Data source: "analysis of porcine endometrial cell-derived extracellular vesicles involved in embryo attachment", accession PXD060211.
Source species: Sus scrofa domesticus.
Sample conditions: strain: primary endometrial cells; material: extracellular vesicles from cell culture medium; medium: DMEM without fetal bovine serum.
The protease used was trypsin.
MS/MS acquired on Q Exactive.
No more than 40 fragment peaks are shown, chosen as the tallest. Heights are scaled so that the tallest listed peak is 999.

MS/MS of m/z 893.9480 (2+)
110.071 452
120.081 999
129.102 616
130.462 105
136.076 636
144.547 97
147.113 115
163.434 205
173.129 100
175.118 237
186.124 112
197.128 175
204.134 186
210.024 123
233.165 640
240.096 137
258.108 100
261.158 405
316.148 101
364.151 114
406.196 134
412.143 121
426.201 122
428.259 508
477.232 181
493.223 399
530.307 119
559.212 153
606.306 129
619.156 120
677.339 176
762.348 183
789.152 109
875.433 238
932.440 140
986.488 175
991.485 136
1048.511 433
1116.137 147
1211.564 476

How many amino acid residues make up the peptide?
Its length is 17 residues.

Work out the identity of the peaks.
120.081 (immonium F), 129.102 (y1-H2O), 136.076 (immonium Y), 147.113 (y1), 186.124 (y2-H2O), 204.134 (y2), 233.165 (a2), 261.158 (b2), 316.148 (int(TDV)), 364.151 (int(FTD)), 406.196 (y4), 477.232 (b4), 493.223 (y5), 606.306 (y6), 677.339 (y7), 991.485 (y10), 1048.511 (y11), 1211.564 (y12)

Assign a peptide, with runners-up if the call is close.
IFTDVYGSNIALSSN[+0.9840]GK 98%

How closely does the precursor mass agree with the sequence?
m/z calculated: 893.9465. Resulting error: +1.7 ppm.

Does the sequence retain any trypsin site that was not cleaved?
The peptide contains none.

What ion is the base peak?
Ion: immonium F. m/z: 120.081. Corresponds to the immonium ion of phenylalanine.

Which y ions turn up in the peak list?
y1, y2, y4, y5, y6, y7, y10, y11 and y12.